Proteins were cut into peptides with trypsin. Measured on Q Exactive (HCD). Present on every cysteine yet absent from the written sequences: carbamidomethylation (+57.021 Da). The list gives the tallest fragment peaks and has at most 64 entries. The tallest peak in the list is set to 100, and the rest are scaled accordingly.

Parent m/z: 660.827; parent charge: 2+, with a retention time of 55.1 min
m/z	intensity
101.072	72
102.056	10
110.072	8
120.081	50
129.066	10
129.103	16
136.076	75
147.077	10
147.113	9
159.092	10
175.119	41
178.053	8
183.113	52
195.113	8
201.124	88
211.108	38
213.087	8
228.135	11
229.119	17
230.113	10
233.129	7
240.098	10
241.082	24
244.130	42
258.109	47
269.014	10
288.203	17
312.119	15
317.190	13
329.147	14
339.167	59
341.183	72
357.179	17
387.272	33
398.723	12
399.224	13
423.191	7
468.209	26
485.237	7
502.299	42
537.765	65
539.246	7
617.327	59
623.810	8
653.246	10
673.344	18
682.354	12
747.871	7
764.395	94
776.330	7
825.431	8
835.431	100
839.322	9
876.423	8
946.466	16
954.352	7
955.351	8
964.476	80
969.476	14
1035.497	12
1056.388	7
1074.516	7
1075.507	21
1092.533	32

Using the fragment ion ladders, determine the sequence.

The neutral mass calculated from the precursor m/z 660.827 and charge 2+ is 1319.639 Da.

y-ion series, C-terminus onward, starting at 19.018 (water plus a proton):
y1 175.119: +156.101 = R
y2 288.203: +113.084 = L/I
y3 387.272: +99.069 = V
y4 502.299: +115.027 = D
y5 617.327: +115.028 = D
y6 764.395: +147.068 = F
y7 835.431: +71.036 = A
y8 964.476: +129.045 = E
y9 1092.533: +128.057 = Q
From the last y ion to the intact peptide (MH+): 228.11 = a gap (could be D + L/I, or E + V, in either order)

b ladder (N-terminus first), start = proton (1.007):
b2 229.119: +228.112 = a gap (could be D + L/I, or E + V, or M + P, in either order)
b3 357.179: +128.060 = Q

Sequence with mass gaps: {228.112}QEAFDDVLR. Mass does not tell L from I, so L stands for either.

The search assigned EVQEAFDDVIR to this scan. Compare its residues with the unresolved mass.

228.112 Da is EV, whose residues add up to 228.111.
The peptide's calculated mass is 1319.636 Da.

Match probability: 99%
Fragment annotation:
* 175.12 = y1+ +R
* 288.20 = y2+ +I
* 387.27 = y3+ +V
* 502.30 = y4+ +D
* 617.33 = y5+ +D
* 764.40 = y6+ +F
* 835.43 = y7+ +A
* 964.48 = y8+ +E
* 1092.53 = y9+ +Q
* 229.12 = b2+ +EV
* 357.18 = b3+ +Q
* 946.47 = y8-H2O+
* 1074.52 = y9-H2O+
* 1075.51 = y9-NH3+
* 537.77 = y9-H2O++
* 211.11 = b2-H2O+
* 339.17 = b3-H2O+
* 468.21 = b4-H2O+
* 539.25 = b5-H2O+
* 102.06 = a1+
* 201.12 = a2+
* 228.14 = internal-VQ
* 230.11 = internal-QE-CO
* 240.10 = internal-QE-H2O
* 258.11 = internal-QE
* 329.15 = internal-QEA
* 101.07 = immonium Q
* 120.08 = immonium F